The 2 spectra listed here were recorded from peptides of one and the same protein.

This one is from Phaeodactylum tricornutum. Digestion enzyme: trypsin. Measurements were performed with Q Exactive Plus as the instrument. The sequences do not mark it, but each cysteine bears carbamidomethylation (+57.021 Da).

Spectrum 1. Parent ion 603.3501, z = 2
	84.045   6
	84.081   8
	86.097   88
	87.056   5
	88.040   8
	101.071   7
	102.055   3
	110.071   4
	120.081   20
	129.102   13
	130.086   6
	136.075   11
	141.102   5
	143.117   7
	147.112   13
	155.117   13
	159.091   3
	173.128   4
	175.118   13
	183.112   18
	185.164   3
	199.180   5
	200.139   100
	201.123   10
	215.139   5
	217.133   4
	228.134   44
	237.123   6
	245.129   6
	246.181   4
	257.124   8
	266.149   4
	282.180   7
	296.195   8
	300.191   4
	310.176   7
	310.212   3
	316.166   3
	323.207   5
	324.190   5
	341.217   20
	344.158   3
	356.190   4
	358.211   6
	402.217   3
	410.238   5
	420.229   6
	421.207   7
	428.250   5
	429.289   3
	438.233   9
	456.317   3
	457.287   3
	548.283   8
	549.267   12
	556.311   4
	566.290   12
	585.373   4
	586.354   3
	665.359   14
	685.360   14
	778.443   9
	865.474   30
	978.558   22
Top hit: NLLSLVQQYK [almost certain]
Peaks accounted for: 200.139 is a2, 86.097 is imm(L/I), 228.134 is b2, 865.474 is y7, 978.558 is y8, 341.217 is b3, 183.112 is int LS-18, 665.359 is y5, 147.112 is y1, 129.102 is y1-18, 549.267 is y4-17, 566.290 is y4, 136.075 is imm(Y), 201.123 is int LS, 778.443 is y6, 438.233 is y3, 257.124 is int QQ, 84.081 is imm(K-17), 548.283 is y4-18, 101.071 is imm(Q), 310.176 is y2, 421.207 is y3-17, 282.180 is int SLV-18, 130.086 is y1-17, 84.045 is imm(Q-17), 428.250 is b4, 410.238 is b4-18, 87.056 is a1, 324.190 is b3-17, 323.207 is b3-18, 173.128 is int LS-28, 356.190 is int VQQ, 300.191 is int SLV

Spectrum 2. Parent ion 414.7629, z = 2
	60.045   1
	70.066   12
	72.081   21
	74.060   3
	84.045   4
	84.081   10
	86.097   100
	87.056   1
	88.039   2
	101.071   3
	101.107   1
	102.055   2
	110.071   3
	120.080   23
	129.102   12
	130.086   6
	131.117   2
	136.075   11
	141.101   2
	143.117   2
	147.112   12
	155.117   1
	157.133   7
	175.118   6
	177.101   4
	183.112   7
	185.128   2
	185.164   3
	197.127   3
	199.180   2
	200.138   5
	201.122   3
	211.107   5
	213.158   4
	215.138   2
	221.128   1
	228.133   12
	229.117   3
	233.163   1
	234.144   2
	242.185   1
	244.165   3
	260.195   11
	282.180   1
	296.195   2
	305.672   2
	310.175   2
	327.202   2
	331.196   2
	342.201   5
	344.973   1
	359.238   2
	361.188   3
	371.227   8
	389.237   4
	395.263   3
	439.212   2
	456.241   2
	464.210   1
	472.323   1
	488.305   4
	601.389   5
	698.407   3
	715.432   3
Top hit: LNLVELK [almost certain]
Peaks accounted for: 86.097 is imm(L/I), 72.081 is imm(V), 147.112 is y1, 129.102 is y1-18, 228.133 is b2, 260.195 is y2, 84.081 is imm(K-17), 371.227 is y3-18, 130.086 is y1-17, 342.201 is int LVE, 211.107 is b2-17, 601.389 is y5, 200.138 is a2, 488.305 is y4, 389.237 is y3, 84.045 is imm(E-18), 213.158 is int LV, 229.117 is int VE, 185.164 is int LV-28, 201.122 is int VE-28, 715.432 is y6, 698.407 is y6-17, 327.202 is int NLV, 456.241 is int NLVE, 102.055 is imm(E), 242.185 is y2-18, 87.056 is imm(N), 101.107 is imm(K)

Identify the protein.
tyrosine--tRNA ligase (PHATRDRAFT_45368, B7FXF6).

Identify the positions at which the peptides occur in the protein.
NLLSLVQQYK (435-444), LNLVELK (459-465).

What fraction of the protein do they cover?
The peptides include 17 of the 791 residues of the protein (2%).